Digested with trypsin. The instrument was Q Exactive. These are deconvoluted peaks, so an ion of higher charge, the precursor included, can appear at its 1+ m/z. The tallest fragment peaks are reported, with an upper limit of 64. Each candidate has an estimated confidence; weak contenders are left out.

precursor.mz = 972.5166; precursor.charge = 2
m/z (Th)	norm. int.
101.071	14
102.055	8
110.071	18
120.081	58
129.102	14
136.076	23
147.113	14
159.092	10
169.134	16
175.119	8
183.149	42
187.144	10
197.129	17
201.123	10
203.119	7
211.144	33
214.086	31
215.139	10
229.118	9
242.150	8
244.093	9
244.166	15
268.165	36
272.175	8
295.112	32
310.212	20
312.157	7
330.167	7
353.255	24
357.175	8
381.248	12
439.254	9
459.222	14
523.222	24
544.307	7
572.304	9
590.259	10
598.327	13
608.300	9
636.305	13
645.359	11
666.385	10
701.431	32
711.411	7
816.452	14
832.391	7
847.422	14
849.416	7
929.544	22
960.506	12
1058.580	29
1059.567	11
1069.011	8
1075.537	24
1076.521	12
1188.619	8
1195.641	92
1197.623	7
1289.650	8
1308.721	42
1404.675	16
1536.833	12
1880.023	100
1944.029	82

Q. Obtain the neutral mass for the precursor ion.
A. 1943.019 Da, calculated as (m/z − 1.00728) × 2.

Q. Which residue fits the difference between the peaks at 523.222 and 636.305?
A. The difference is 113.083, which corresponds to leucine or isoleucine (L/I), residue mass 113.084.

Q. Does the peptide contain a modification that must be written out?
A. Yes, namely oxidation on M2.

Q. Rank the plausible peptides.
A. FM(ox)IDIIHELDIGLAATR
Assignment confidence: high
Other candidates: none found

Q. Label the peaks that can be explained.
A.
175.12 y1
701.43 y7
816.45 y8
929.54 y9
1058.58 y10
1195.64 y11
598.33 y11++
1308.72 y12
711.41 y13++
1536.83 y14
295.11 b2
523.22 b4
636.31 b5
459.22 b4-CH4SO
572.30 b5-CH4SO
1944.03 precursor
242.15 int. GLA
102.06 immonium E
110.07 immonium H
120.08 immonium F

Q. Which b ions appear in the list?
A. b2, b4 and b5.

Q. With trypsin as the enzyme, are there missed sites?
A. It has none.